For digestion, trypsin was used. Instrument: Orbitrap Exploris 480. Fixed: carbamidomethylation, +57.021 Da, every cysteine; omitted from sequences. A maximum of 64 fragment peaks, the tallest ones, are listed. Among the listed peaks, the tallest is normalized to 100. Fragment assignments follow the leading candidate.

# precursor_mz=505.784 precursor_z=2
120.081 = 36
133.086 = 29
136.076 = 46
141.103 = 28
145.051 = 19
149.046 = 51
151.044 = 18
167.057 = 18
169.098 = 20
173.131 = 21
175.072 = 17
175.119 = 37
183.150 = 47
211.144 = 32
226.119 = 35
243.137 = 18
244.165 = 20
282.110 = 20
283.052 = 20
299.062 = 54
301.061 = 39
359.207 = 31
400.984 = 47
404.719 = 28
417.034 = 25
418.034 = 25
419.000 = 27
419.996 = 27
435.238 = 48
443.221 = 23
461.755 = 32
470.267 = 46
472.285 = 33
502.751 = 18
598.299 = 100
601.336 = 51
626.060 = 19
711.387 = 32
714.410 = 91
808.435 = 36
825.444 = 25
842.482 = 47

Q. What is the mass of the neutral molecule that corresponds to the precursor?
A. The calculation (m/z − 1.00728) × 2 returns 1009.553 Da.

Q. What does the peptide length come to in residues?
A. It contains 9 residues.

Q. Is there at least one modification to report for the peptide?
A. No, nothing to report.

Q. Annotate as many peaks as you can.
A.
141.103 → a2
169.098 → b2
175.119 → y1
359.207 → y3
461.755 → y8-NH3++
470.267 → y8++
472.285 → y4
601.336 → y5
714.410 → y6
825.444 → y7-NH3
842.482 → y7

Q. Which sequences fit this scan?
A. APQIELPSR
ID confidence: 0.99
Other candidates: none found
Looks chimeric with: DSPLYPYR, charge 2, m/z 505.75; its peaks: y3 435.238, y4 598.299, y5 711.387, y6 808.435